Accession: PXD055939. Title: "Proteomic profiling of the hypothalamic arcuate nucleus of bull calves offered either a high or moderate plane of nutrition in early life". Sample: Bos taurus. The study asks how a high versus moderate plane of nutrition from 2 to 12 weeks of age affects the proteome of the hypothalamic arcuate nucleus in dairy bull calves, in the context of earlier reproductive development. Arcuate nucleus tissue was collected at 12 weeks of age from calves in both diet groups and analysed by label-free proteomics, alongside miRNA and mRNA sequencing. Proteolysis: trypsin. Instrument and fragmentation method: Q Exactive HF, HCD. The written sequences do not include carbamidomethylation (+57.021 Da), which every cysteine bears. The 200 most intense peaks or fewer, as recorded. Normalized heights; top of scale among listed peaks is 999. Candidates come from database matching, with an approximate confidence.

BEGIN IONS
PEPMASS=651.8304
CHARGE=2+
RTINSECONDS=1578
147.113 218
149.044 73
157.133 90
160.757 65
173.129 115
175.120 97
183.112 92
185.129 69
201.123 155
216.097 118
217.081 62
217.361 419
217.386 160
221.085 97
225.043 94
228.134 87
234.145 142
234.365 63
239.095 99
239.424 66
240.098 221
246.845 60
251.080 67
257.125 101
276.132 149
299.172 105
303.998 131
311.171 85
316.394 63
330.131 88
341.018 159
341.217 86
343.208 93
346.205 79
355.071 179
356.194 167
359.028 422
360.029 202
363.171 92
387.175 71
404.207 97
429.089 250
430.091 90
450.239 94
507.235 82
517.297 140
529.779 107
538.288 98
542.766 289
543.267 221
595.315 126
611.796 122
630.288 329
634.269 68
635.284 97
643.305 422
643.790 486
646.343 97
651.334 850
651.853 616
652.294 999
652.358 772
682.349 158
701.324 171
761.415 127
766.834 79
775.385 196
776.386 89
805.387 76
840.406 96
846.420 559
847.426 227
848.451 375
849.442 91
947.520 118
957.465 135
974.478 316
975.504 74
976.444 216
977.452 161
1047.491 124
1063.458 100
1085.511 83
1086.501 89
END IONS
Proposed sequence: LSQQAEELQEK
Probability correct: 0.99
Mods: none
Chemical formula: C54H91N15O22
Explained intensity: 20%
Backbone bonds with an ion: 7 of 10
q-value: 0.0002
Source protein: Golgin A4 (GOLGA4, A0A3Q1N365)
Order taken from the database: L1-S2, L8-E10
What each peak is:
- 147.113: y(1)
- 517.297: y(4)
- 646.343: y(5)
- 775.385: y(6)
- 846.420: y(7)
- 974.478: y(8)
- 201.123: b(2)
- 1085.511: y(9)-NH3
- 542.766: y(9)-H2O(2+)
- 183.112: b(2)-H2O
- 311.171: b(3)-H2O
- 173.129: a(2)
- 330.131: internal AEE
- 543.267: y(9)-H2O(2+) M+1
- 776.386: y(6) M+1
- 847.426: y(7) M+1